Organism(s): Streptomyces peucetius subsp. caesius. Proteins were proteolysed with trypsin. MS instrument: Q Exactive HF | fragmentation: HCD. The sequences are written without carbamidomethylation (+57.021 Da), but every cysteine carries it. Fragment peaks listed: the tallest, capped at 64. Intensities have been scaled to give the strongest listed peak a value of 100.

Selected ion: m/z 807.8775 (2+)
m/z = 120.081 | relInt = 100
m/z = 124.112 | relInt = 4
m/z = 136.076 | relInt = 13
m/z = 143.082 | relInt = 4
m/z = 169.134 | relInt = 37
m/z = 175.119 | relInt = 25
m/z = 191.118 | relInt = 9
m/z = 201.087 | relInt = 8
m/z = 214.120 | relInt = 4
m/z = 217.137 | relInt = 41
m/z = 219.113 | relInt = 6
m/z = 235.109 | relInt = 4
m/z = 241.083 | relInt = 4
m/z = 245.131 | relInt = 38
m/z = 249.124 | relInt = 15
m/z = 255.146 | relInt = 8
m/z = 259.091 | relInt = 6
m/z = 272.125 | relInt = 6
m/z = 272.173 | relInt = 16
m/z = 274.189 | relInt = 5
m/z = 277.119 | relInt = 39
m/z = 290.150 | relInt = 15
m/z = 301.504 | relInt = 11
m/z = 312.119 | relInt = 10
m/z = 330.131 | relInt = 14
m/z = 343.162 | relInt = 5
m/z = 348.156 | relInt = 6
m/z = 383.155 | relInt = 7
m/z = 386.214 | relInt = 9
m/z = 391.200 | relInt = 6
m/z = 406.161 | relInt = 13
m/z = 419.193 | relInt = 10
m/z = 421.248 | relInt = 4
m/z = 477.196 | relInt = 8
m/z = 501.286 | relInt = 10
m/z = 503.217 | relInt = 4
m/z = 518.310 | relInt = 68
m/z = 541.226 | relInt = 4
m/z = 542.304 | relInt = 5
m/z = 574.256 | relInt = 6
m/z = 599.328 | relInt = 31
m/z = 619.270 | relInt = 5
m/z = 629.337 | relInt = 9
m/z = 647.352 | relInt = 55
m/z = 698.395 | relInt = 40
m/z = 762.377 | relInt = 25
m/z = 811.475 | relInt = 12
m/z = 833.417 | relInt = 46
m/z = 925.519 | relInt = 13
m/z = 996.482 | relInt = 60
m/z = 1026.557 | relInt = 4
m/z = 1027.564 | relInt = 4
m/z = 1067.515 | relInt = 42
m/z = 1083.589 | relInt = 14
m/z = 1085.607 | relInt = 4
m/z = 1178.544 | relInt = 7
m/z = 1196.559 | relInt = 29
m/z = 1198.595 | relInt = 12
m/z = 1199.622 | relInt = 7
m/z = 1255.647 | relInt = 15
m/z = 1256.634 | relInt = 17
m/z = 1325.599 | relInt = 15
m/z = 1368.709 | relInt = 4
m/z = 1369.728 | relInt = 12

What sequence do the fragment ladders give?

Charge 2+ and m/z 807.8775 put the neutral mass of the precursor at 1613.740 Da.

Starting from water plus a proton (19.018), the y series reads from the C-terminus:
y1 175.119: +156.101 = R
y2 274.189: +99.070 = V
y4 518.310: +244.121 = a gap that may be F + P, or L/I + M (this step gives no order)
y5 647.352: +129.042 = E
y6 762.377: +115.025 = D
y7 833.417: +71.040 = A
y8 996.482: +163.065 = Y
y9 1067.515: +71.033 = A
y10 1196.559: +129.044 = E
y11 1325.599: +129.040 = E
Subtracting the last y ion from MH+: 289.15 = residues left unassigned

From a start of one proton (1.007), the b ions read from the N-terminal end:
b2 143.082: +142.075 = a gap consistent with A + A
b3 290.150: +147.068 = F
b4 419.193: +129.043 = E
b6 619.270: +200.077 = a gap that may be A + E (this step gives no order)

That gives (142.075 Da)FEEAYADE(244.121 Da)VR; these steps do not settle the rest.

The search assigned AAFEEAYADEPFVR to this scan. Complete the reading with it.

AA accounts for the 142.075 gap (calc. 142.074).
PF accounts for the 244.121 gap (calc. 244.121).
Calculated mass 1613.736 Da; observed 1613.740 Da.

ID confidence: 0.99
Peaks accounted for:
m/z 120.081: imm F
m/z 518.310: y4
m/z 996.482: y8
m/z 647.352: y5
m/z 833.417: y7
m/z 1067.515: y9
m/z 277.119: internal-FE
m/z 1196.559: y10
m/z 175.119: y1
m/z 762.377: y6
m/z 290.150: b3
m/z 249.124: internal-FE-CO
m/z 1325.599: y11
m/z 330.131: internal-EEA
m/z 406.161: internal-FEE
m/z 136.076: imm Y
m/z 501.286: y4-NH3
m/z 312.119: internal-EEA-H2O
m/z 419.193: b4
m/z 629.337: y5-H2O
m/z 191.118: internal-AF-CO
m/z 201.087: internal-EA
m/z 477.196: internal-AFEE
m/z 1178.544: y10-H2O
m/z 259.091: internal-EE
m/z 219.113: internal-AF
m/z 348.156: internal-AFE
m/z 391.200: a4
m/z 274.189: y2
m/z 619.270: b6
m/z 143.082: b2
m/z 241.083: internal-EE-H2O
m/z 235.109: internal-AY
Likely also present: LMLGDGTNIVGGVNPR (2+), giving b2 245.131, y2 272.173, y3 386.214, y5 542.304, y6 599.328, y7 698.395, y8 811.475, y9 925.519, y11 1083.589, y13 1255.647